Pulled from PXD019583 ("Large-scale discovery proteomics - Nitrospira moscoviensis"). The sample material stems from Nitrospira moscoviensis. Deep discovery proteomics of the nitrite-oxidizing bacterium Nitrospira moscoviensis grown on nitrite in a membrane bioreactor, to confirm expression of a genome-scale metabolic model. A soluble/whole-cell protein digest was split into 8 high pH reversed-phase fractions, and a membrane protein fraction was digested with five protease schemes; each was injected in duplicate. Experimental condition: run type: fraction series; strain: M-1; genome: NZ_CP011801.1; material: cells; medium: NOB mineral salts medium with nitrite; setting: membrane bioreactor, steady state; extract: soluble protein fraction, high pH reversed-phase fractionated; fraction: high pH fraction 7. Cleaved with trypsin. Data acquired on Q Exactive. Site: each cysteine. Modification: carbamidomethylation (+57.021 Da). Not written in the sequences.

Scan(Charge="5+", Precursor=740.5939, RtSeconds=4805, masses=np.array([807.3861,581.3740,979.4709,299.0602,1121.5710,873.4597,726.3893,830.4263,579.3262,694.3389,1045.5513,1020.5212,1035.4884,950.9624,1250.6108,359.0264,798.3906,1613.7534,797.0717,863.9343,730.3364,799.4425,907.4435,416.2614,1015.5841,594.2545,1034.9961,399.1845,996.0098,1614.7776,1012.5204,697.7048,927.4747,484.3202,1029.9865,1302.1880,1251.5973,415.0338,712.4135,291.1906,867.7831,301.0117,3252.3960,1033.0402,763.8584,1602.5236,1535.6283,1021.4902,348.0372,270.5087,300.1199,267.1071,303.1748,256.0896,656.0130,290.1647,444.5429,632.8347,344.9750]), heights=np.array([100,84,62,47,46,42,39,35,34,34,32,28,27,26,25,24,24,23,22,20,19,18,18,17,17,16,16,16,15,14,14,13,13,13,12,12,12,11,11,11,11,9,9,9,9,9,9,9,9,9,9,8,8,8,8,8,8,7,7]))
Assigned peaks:
484.3202 → y4
581.3740 → y5 +P
291.1906 → y5 2+
712.4135 → y6 +M
799.4425 → y7 +S
927.4747 → b17 2+
996.0098 → b18 2+ +H
1045.5513 → b19 2+ +V
797.0717 → b22 3+ +PSD
867.7831 → b24 3+ +VI
Candidate peptides:
- KRPPMAMVNSDKGITNLHVPSDVIIDASMPPVIR: probable
Backbone bonds with an ion: 9 of 33; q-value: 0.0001; Protein match: Isocitrate dehydrogenase [NADP] (idh, A0A0K2G8E9); Position in protein: 326-359; Residues the ladder does not order: K1-L17, P20-D22, V23-I24, I25-A27, P31-R34